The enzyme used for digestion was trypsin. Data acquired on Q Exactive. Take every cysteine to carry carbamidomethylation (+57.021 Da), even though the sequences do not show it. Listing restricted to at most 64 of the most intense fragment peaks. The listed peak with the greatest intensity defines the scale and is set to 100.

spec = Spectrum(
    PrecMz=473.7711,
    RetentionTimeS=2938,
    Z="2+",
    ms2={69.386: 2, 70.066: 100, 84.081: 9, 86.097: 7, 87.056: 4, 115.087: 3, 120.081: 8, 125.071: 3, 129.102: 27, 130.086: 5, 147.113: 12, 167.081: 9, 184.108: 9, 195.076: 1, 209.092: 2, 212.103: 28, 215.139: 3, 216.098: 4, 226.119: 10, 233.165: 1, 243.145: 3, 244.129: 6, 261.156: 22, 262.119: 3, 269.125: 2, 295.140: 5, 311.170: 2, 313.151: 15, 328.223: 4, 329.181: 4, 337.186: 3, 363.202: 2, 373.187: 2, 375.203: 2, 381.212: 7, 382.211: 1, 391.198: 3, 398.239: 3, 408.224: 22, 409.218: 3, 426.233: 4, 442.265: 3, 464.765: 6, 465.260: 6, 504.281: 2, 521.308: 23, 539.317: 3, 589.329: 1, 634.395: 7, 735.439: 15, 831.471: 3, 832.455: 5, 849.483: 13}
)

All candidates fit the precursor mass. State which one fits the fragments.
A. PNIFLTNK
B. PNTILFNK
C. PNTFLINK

It is B, PNTILFNK.

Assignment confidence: confident, 99%
Labelled peaks: 70.066 (immonium P); 212.103 (b2); 129.102 (y1-H2O); 521.308 (y4); 408.224 (y3); 261.156 (y2); 313.151 (b3); 735.439 (y6); 849.483 (y7); 147.113 (y1); 84.081 (immonium K-NH3); 184.108 (a2); 120.081 (immonium F); 634.395 (y5); 86.097 (immonium L/I); 465.260 (precursor-NH3^2); 464.765 (precursor-H2O^2); 244.129 (y2-NH3); 130.086 (y1-NH3); 295.140 (b3-H2O); 832.455 (y7-NH3); 329.181 (int NTI); 426.233 (b4); 328.223 (int TIL); 87.056 (immonium N); 216.098 (int NT); 215.139 (int TI); 391.198 (y3-NH3); 398.239 (a4); 262.119 (int FN); 442.265 (int NTIL); 831.471 (y7-H2O); 539.317 (b5); 243.145 (y2-H2O); 504.281 (y4-NH3); 311.170 (int NTI-H2O); 375.203 (int LFN); 195.076 (b2-NH3)